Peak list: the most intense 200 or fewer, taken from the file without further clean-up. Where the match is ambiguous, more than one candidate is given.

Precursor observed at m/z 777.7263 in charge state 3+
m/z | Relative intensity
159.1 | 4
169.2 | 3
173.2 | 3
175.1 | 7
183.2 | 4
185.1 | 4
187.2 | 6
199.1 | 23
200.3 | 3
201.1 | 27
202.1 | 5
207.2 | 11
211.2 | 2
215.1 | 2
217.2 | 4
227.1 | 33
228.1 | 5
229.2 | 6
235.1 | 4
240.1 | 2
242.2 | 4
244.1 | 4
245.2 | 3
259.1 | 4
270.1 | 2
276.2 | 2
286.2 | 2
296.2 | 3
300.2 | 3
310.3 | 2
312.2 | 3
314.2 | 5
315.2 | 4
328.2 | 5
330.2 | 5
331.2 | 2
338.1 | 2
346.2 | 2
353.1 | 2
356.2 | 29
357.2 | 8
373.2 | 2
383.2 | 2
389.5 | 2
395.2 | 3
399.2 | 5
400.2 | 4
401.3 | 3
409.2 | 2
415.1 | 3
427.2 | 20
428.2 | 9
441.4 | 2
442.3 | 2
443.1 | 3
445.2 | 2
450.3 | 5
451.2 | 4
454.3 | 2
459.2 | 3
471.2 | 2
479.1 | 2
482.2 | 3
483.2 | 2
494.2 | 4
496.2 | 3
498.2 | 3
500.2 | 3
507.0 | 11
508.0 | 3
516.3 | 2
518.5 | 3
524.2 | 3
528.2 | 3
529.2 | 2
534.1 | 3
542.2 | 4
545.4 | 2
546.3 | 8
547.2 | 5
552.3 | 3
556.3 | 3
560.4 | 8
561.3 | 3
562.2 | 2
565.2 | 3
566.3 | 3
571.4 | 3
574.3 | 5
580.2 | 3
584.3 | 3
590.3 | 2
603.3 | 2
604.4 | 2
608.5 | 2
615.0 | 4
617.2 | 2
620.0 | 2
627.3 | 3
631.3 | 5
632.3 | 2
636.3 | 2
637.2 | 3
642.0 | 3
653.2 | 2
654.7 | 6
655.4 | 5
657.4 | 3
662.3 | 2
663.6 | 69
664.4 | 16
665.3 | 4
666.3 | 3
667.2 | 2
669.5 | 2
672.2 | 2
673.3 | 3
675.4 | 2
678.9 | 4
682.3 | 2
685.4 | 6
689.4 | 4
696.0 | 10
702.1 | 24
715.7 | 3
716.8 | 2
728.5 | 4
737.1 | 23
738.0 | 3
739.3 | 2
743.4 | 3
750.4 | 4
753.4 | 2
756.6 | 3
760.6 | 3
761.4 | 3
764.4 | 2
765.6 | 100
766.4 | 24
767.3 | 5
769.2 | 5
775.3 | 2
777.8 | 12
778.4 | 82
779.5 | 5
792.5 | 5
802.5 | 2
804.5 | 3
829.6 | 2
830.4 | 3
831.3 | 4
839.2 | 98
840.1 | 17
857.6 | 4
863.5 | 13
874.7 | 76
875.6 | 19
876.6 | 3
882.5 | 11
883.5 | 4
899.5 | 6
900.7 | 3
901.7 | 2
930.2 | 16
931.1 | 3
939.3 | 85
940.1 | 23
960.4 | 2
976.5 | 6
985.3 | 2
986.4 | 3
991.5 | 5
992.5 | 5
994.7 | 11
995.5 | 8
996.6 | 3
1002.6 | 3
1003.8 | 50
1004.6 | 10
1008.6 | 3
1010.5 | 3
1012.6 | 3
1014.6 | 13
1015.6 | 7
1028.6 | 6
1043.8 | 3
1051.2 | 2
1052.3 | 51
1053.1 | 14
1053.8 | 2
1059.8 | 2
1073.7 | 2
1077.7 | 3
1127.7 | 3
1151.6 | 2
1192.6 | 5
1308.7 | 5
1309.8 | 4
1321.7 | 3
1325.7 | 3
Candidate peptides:
1. DLPEEAFGFPSELPLETQRR [secure, 99%]
Modifications: none
Theoretical neutral mass: 2330.1543 Da
Backbone bonds with an ion: 12 of 19
Protein: Sulfate transporter (Slc26a2, Q62273)
Position in protein: 15-34
Precursor neutral mass: 2330.157 Da
Stretches of unproven order: D1-L2, F7-G8, P10-E12, P14-L15, T17-R19
Assignments:
y13 2+ or b14 2+	765.6
y14 2+	839.2
y16 2+	939.3
y15 2+	874.7
y11 2+	663.6
y18 2+	1052.3
y17 2+	1003.8
a2	201.1
y18 3+	702.1
y12 2+	737.1
a4	427.2
y16-H2O 2+	930.2
y7-NH3	882.5
y8 2+	507.0
y17-H2O 2+ or y8-H2O	994.7
y4	560.4
y1	175.1
y7	899.5
b2	229.2
b6	655.4
y7-NH3 13C	883.5
y5	689.4
y7 13C	900.7
b5	584.3
y11	1325.7
y4 13C	561.3
y8	1012.6

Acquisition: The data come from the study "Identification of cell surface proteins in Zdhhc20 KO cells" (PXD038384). Organism: Mus musculus. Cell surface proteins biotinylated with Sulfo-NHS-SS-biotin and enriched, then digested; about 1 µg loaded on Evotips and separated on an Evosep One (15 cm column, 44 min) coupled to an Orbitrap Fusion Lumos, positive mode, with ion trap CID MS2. Sample conditions: material: pancreatic cancer cells; genotype: wild type (parental); extract: cell surface biotinylation enrichment. Cleaved with trypsin. Note that the data were acquired on Orbitrap Fusion Lumos with HCD fragmentation. Expect fragment mass errors of up to 0.5 m/z.